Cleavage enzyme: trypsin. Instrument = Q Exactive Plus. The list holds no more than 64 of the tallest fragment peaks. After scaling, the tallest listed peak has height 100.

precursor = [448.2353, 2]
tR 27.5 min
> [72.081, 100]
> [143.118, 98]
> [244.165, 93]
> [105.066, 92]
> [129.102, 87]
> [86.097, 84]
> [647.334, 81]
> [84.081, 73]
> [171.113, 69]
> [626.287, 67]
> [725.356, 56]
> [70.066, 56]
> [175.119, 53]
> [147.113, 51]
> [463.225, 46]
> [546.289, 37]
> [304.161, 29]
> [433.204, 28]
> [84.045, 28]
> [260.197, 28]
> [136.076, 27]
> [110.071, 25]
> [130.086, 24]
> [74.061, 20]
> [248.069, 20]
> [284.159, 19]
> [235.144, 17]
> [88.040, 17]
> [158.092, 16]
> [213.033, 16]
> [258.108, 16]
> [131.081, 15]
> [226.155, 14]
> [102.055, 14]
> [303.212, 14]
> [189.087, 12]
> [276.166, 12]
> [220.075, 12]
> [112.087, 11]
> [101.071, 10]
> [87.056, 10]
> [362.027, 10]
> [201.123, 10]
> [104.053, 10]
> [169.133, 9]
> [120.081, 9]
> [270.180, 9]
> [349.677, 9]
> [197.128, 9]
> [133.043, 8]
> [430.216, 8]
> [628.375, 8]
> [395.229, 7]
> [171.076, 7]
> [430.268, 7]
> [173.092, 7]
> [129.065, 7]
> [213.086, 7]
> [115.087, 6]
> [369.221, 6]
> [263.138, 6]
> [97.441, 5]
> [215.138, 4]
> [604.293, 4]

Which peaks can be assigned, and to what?
175.119 y1 +R; 463.225 y4 +SNS; 626.287 y5 +Y; 725.356 y6 +V; 171.113 b2 +AV; 270.180 b3 +V; 158.092 y1-NH3; 143.118 a2; 72.081 Imm-V; 87.056 Imm-N; 112.087 Imm-R-NH3; 136.076 Imm-Y

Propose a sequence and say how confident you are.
{"AVVYSNSR": "very likely"}

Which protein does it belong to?
Trafficking protein particle complex subunit 10 (Trappc10, Q3TLI0), residues 838 to 845.